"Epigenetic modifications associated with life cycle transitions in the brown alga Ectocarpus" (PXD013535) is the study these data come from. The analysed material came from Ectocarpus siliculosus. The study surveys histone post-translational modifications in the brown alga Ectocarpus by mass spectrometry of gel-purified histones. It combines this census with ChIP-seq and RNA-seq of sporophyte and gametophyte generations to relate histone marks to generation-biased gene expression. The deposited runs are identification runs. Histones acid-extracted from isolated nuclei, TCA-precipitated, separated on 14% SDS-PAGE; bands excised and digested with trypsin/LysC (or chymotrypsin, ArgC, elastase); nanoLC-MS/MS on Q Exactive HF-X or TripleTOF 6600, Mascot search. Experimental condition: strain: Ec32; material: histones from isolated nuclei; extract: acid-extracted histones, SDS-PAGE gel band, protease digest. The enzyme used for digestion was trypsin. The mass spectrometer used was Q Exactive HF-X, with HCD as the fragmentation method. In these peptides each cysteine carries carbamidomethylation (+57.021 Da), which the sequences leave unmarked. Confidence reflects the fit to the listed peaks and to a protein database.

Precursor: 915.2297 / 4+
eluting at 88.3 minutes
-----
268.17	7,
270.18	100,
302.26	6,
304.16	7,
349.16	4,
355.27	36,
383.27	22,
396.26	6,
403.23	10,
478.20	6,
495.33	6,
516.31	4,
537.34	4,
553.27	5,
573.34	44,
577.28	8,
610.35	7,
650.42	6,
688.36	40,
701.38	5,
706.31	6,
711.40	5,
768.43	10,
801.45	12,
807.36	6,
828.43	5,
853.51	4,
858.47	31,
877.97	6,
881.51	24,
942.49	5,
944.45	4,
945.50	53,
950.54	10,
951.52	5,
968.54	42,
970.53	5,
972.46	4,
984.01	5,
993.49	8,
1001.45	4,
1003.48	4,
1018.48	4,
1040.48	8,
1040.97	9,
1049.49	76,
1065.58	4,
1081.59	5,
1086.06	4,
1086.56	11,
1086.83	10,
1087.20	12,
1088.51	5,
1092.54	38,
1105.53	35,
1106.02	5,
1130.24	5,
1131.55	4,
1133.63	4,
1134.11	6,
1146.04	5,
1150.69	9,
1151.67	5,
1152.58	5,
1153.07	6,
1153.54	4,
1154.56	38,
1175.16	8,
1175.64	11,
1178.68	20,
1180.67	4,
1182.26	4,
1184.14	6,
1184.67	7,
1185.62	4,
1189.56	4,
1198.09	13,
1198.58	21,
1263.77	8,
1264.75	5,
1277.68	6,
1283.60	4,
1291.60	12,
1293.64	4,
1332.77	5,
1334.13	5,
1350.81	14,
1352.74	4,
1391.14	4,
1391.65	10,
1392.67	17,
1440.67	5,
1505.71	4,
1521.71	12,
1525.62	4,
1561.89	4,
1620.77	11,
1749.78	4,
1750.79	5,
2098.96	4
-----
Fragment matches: 304.16: y2; 403.23: y3; 516.31: y4; 573.34: y5; 688.36: y6; 801.45: y7; 858.47: y8; 945.50: y9; 1105.53: y10; 553.27: y10++; 1291.60: y11; 1392.67: y12; 1521.71: y13; 1620.77: y14; 972.46: y17++; 1049.49: y19++; 1106.02: y20++; 1154.56: y21++; 1198.09: y22++; 1391.14: y26++; 1440.67: y27++; 1003.48: y28+++; 1092.54: y31+++; 1130.24: y32+++; 1182.26: y34+++; 270.18: b3; 383.27: b4; 537.34: b6; 650.42: b7; 1150.69: b12; 1263.77: b13; 1350.81: b14; 1133.63: b23++; 1184.14: b24++; 1088.51: y10-NH3; 1040.48: y19-H2O++; 1040.97: y19-NH3++; 1146.04: y21-NH3++; 1189.56: y22-NH3++; 1332.77: b14-H2O; 1175.16: b24-H2O++; 1175.64: b24-NH3++; 355.27: a4; 268.17: IPG internal; 349.16: PGGH internal; 396.26: PGIK internal; 478.20: PGGHE internal; 495.33: PGIKV internal; 577.28: PGGHEV internal; 1391.65: y26++ isotope
Best hit: IGVIPGIKVDTGLSPLPGGHEVETWCSGLDGLVER (prob. 0.99)
Mods: only the fixed ones
Calculated monoisotopic mass: 3656.8872 Da
Share of listed intensity explained: 69%
Backbone bonds with an ion: 26 of 34
Source protein: Fructose-bisphosphate aldolase (FBA1, D7FNZ9)
Species: Ectocarpus siliculosus
Neutral mass: 3656.890 Da
Residues the ladder does not order: G2-V3, P5-G6, D10-G12, P17-G18, G19-E21, E34-R35